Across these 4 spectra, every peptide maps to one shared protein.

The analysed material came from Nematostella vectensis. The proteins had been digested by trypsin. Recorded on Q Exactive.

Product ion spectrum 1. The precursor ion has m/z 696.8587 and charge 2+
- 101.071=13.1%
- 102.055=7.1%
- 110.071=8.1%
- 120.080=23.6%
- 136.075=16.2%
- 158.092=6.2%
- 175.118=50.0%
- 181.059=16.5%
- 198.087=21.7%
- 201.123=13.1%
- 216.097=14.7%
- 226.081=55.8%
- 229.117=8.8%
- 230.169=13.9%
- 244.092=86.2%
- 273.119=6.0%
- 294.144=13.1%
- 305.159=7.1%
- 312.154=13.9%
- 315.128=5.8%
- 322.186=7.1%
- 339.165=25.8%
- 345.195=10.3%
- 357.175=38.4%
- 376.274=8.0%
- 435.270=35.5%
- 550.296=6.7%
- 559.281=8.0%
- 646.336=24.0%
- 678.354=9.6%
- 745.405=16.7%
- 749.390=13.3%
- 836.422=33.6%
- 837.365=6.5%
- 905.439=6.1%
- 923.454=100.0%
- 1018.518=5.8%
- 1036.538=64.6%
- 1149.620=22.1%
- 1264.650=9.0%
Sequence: QDILSSAQDLFR
Certainty: 99%
Matched peaks: y1 at 175.118 | y2 at 322.186 | y3 at 435.270 | y4 at 550.296 | y5 at 678.354 | y6 at 749.390 | y7 at 836.422 | y8 at 923.454 | y9 at 1036.538 | y10 at 1149.620 | y11 at 1264.650 | b2 at 244.092 | b3 at 357.175 | y1-NH3 at 158.092 | y2-NH3 at 305.159 | y8-H2O at 905.439 | y9-H2O at 1018.518 | b2-H2O at 226.081 | b3-H2O at 339.165 | a1 at 101.071 | a2 at 216.097 | internal LS at 201.123 | internal DI at 229.117 | internal AQD at 315.128 | imm F at 120.080

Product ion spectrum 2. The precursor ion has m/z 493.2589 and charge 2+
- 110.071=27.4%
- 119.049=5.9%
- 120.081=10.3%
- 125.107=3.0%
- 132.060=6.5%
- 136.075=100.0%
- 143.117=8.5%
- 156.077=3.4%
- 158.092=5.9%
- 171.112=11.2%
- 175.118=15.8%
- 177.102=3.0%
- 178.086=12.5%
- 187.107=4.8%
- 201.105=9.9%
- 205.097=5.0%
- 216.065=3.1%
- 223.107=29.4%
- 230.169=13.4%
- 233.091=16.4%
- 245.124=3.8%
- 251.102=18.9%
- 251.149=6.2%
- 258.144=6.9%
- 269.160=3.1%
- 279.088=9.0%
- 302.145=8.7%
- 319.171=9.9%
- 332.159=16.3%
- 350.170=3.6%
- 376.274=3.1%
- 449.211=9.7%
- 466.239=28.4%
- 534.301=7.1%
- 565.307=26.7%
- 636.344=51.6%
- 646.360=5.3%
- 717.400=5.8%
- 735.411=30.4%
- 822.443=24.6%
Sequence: YSVAVFGSR
Certainty: 99%
Matched peaks: y1 at 175.118 | y3 at 319.171 | y4 at 466.239 | y5 at 565.307 | y6 at 636.344 | y7 at 735.411 | y8 at 822.443 | b2 at 251.102 | b3 at 350.170 | y1-NH3 at 158.092 | y2-NH3 at 245.124 | y3-NH3 at 302.145 | y4-NH3 at 449.211 | y7-H2O at 717.400 | b2-H2O at 233.091 | b3-H2O at 332.159 | a2 at 223.107 | internal VA-CO at 143.117 | internal VA at 171.112 | internal FG-CO at 177.102 | internal SV at 187.107 | internal FG at 205.097 | internal SVA at 258.144 | imm F at 120.081 | imm Y at 136.075

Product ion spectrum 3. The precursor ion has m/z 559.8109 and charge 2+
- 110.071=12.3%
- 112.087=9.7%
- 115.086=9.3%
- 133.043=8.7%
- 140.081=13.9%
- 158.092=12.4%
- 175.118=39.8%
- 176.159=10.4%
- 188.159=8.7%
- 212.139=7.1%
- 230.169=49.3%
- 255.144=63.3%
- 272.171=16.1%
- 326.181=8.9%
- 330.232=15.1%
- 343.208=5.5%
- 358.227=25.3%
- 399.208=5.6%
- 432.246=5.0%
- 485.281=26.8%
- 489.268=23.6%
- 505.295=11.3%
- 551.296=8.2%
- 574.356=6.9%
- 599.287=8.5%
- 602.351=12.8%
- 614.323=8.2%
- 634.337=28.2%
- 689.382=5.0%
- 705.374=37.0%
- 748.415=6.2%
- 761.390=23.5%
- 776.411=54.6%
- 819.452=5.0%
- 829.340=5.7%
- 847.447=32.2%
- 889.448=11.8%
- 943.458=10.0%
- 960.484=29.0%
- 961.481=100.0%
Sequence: [TMT6plex]-QFEAAAPR
Certainty: 99%
Matched peaks: y1 at 175.118 | y2 at 272.171 | y3 at 343.208 | y5 at 485.281 | y6 at 614.323 | y7 at 761.390 | b1 at 358.227 | b2 at 505.295 | b3 at 634.337 | b4 at 705.374 | b5 at 776.411 | b6 at 847.447 | y1-NH3 at 158.092 | y2-NH3 at 255.144 | y3-NH3 at 326.181 | a1 at 330.232 | a5 at 748.415 | a6 at 819.452 | precursor-NH3++ at 551.296 | imm R-NH3 at 112.087 | tag ion at 230.169

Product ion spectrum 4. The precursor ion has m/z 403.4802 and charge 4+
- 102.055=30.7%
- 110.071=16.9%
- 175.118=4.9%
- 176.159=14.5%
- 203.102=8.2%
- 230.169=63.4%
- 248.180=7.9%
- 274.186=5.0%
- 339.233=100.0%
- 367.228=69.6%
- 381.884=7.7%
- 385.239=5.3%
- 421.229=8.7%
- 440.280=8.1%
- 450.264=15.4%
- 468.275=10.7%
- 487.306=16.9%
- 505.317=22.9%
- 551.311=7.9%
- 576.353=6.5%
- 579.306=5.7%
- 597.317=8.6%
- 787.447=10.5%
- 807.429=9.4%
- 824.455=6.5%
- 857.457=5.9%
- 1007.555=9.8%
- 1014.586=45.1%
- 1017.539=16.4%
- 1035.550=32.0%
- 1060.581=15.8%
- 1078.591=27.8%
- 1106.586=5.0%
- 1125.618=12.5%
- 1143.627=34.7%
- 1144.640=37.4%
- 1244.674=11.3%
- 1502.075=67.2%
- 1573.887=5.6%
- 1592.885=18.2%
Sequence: [TMT6plex]-HTEARPNAEK[TMT6plex]
Certainty: 99%
Matched peaks: y2 at 505.317 | y3 at 576.353 | y5 at 787.447 | y7 at 1014.586 | y8 at 1143.627 | y8+++ at 381.884 | y9 at 1244.674 | b1 at 367.228 | b2 at 468.275 | b3 at 597.317 | b5 at 824.455 | b7 at 1035.550 | b8 at 1106.586 | y2-H2O at 487.306 | y8-H2O at 1125.618 | b2-H2O at 450.264 | b3-H2O at 579.306 | b5-NH3 at 807.429 | b7-H2O at 1017.539 | a1 at 339.233 | a2 at 440.280 | a7 at 1007.555 | a8 at 1078.591 | imm E at 102.055 | imm H at 110.071 | tag ion at 230.169 | y8 isotope at 1144.640

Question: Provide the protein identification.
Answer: VWFA domain-containing protein (NEMVEDRAFT_v1g207953, A7S7E3).